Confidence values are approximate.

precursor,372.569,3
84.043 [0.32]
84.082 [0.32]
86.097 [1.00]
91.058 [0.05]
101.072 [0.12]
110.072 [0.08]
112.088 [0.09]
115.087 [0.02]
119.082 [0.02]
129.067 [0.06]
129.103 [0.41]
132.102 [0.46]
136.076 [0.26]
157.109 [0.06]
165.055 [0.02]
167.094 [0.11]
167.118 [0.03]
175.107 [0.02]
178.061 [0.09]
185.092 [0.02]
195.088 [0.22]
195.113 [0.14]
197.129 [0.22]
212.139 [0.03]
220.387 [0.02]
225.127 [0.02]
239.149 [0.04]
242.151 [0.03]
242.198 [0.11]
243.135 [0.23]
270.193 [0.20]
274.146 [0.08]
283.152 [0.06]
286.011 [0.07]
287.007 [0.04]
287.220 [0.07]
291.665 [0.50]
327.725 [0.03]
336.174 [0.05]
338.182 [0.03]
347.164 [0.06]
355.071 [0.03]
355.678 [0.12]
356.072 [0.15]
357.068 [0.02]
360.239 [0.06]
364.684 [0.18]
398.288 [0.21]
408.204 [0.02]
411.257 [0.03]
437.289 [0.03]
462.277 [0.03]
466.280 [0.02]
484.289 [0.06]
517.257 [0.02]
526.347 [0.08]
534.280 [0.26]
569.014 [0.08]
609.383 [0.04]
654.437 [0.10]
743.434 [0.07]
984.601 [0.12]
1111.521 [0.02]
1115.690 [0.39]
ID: RLKQKTTQL
Est. probability: 99%
Chemical formula: C48H90N16O14
Matched intensity: 49%
Bond coverage: 5 of 8
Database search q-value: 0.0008
Taxon: Homo sapiens
Observed mass: 1114.685 Da
Residues whose order the peaks leave open: R1-L2, T6-Q8
Annotated peaks: 84.043 is imm(Q-NH3), 84.082 is imm(K-NH3), 86.097 is imm(L/I), 101.072 is imm(Q), 112.088 is imm(R-NH3), 132.102 is y1, 242.151 is y2-H2O, 242.198 is a2, 243.135 is y2-NH3, 270.193 is b2, 327.725 is b5++, 398.288 is b3, 484.289 is b8-NH3++, 526.347 is b4, 654.437 is b5, 984.601 is b8, 1115.690 is precursor

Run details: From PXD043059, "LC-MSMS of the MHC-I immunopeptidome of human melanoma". Taxonomy: Homo sapiens. Sample details: extract: MHC class I immunoprecipitated peptides. No protease step here; the peptides were measured undigested. Data were collected on orbitrap.